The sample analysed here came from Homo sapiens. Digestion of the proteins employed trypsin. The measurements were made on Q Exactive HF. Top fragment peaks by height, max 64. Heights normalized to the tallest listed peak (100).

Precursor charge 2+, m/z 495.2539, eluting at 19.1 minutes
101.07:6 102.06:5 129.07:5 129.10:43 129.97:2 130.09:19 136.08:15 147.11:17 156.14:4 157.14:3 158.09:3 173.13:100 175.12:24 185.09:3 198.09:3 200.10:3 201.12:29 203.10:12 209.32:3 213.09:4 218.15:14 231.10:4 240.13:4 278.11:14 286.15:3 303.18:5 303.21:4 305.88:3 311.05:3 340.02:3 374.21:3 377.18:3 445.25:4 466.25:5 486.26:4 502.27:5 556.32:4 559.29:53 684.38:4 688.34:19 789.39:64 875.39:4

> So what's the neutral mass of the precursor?
With 1.00728 as the proton mass, (m/z − 1.00728) × 2 = 988.493 Da.

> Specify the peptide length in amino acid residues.
Residues: 10.

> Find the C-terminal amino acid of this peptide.
R = arginine.

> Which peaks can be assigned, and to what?
101.07 imm(Q), 102.06 imm(E), 129.07 internal-GA, 158.09 y1-NH3, 173.13 a2, 175.12 y1, 200.10 internal-AQ, 201.12 b2, 203.10 internal-TE-CO, 213.09 internal-TE-H2O, 231.10 internal-TE, 286.15 y2-NH3, 303.18 y2, 374.21 y3, 445.25 y4, 502.27 y5, 559.29 y6, 688.34 y7, 789.39 y8

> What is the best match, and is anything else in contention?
{"TVTEGGAAQR": "99%"}

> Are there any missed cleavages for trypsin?
Zero missed sites.

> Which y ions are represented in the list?
y1, y2, y3, y4, y5, y6, y7 and y8.

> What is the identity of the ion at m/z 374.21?
The ion at m/z 374.21 is y3, corresponding to the last 3 residues (AQR), charge 1+.

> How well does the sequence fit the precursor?
The mass error is -0.5 ppm, as the calculated m/z is 495.2542.